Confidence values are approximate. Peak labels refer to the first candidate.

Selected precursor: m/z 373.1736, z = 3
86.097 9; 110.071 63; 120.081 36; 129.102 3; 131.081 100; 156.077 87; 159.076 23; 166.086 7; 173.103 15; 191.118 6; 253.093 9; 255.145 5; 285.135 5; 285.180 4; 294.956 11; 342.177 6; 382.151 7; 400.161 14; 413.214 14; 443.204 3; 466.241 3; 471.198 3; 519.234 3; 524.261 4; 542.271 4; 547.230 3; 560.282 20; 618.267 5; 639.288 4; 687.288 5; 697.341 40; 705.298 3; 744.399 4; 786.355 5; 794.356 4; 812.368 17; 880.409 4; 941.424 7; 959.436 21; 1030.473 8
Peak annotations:
a2	131.08
y1	156.08
Imm-H	110.07
y6	697.34
Imm-F	120.08
b2	159.08
y8	959.44
y5	560.28
y7	812.37
int(FDH)	400.16
y4	413.21
int(DH)	253.09
y9	1030.47
y8-H2O	941.42
y3	342.18
b6-H2O	687.29
y2	255.15
int(HF)	285.14
y7-H2O	794.36
y5-H2O	542.27
b6	705.30
int(HFAS)	443.20
int(AFDH)	471.20
int(FDHF)	547.23
Rank 1: SAFDHFASVH
Match confidence: very strong, 99%
PTMs: none; Chemical formula: C51H68N14O15; Error: +0.1 ppm; Matched intensity: 84%; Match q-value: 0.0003; Protein's organism: Homo sapiens; Measured neutral mass: 1116.499 Da

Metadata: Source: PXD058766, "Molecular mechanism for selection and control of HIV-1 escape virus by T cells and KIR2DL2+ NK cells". Organisms in this study: Homo sapiens and Human immunodeficiency virus 1. The study examines how HLA-C*12:02-restricted CD8+ T cells select an HIV-1 Pol escape mutant (PolV472A) and how KIR2DL2+ NK cells recognise cells infected with it. HLA class I immunopeptidomes were profiled from CD4.221-C*12:02 cells infected with wild-type NL4-3 or the PolV472A mutant virus, each sample split into odd and even HPLC fraction pools. The peptides were not produced by a protease digestion step. The instrument used was Q Exactive HF.